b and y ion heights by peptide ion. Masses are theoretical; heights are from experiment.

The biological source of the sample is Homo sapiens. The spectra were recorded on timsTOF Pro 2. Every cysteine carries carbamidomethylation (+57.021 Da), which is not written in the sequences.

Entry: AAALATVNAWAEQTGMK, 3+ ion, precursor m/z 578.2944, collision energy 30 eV
214.119 54 b3
327.203 39 b4
335.175 52 y3
382.684 55 y7^2
398.240 44 b5
436.222 40 y4
475.724 26 y8^2
499.287 27 b6
564.281 28 y5
598.356 32 b7
693.324 100 y6
703.840 62 y13^2
760.382 35 y14^2
764.361 76 y7
783.436 47 b9
950.440 44 y8
1021.477 37 y9
1135.520 53 y10
1234.589 22 y11

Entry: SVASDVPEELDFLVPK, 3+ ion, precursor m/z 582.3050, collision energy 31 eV
244.166 89 y2
343.234 100 y3
345.177 57 b4
456.318 52 y4
559.272 27 b6
593.821 68 y10^2
603.386 44 y5
656.325 18 b7
718.413 28 y6
785.368 29 b8
831.497 44 y7
914.410 25 b9
960.540 47 y8

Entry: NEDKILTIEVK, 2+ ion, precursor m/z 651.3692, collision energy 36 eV
246.181 97 y2
359.120 60 b3
375.224 56 y3
487.215 63 b4
488.308 100 y4
589.356 80 y5
600.299 50 b5
702.440 89 y6
713.383 42 b6
814.430 60 b7
815.524 40 y7
927.515 26 b8
1056.557 46 b9
1058.646 44 y9
1155.626 48 b10

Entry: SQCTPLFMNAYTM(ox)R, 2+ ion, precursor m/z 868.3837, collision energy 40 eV
376.129 55 b3
423.202 36 y3
477.176 48 b4
574.229 43 b5
586.265 48 y4
657.302 100 y5
771.345 42 y6
902.386 41 y7
1259.591 48 y10

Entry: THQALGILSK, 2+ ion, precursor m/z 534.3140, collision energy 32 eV
239.114 47 b2
367.172 86 b3
438.210 73 b4
517.334 58 y5
608.315 99 b6
630.419 48 y6
701.456 100 y7
721.399 56 b7
829.514 51 y8
834.483 63 b8